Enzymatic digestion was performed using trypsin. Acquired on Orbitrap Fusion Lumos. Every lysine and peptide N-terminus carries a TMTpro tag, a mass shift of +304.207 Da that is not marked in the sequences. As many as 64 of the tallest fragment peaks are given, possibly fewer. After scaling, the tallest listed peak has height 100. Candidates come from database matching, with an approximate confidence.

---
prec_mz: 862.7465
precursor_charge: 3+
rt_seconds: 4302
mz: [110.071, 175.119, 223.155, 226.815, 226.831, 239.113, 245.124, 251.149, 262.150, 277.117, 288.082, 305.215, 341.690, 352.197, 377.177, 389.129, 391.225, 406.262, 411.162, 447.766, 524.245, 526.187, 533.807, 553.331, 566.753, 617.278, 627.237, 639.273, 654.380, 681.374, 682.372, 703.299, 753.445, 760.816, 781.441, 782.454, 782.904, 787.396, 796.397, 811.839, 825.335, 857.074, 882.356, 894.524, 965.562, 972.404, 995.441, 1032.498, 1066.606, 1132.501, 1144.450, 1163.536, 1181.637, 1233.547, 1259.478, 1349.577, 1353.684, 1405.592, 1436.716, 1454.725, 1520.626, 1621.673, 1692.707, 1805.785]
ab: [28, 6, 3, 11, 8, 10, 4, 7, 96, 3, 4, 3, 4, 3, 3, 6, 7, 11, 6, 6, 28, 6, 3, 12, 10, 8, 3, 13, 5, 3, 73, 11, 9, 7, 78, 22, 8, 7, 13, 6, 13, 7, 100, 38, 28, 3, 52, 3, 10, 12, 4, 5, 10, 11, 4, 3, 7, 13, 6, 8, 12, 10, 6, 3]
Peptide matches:
1) TFEVLATN(+0.98)GDTHLGGEDFDSR (prob. 0.99)
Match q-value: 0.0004
Assigned peaks:
110.071 → H immonium
175.119 → y1
223.155 → int HL-CO
239.113 → int TH
245.124 → y2-NH3
251.149 → int HL
262.150 → y2
277.117 → int FE
288.082 → int N(+0.98)GD
305.215 → intact tag
352.197 → int THL
377.177 → y3
389.129 → int TN(+0.98)GD
406.262 → b1
411.162 → int GDTH
524.245 → y4
553.331 → b2
566.753 → y10^2+
617.278 → y11^2+
639.273 → y5
654.380 → a3
682.372 → b3
703.299 → y13^2+
753.445 → a4
760.816 → y14^2+
781.441 → b4
787.396 → b12-H2O^2+
796.397 → b12^2+
825.335 → y7
857.074 → prec-NH3^3+
882.356 → y8
894.524 → b5
965.562 → b6
995.441 → y9
1066.606 → b7
1132.501 → y10
1181.637 → b8
1233.547 → y11
1353.684 → b10
1405.592 → y13
1436.716 → b11-H2O
1454.725 → b11
1520.626 → y14
1621.673 → y15
1692.707 → y16
1805.785 → y17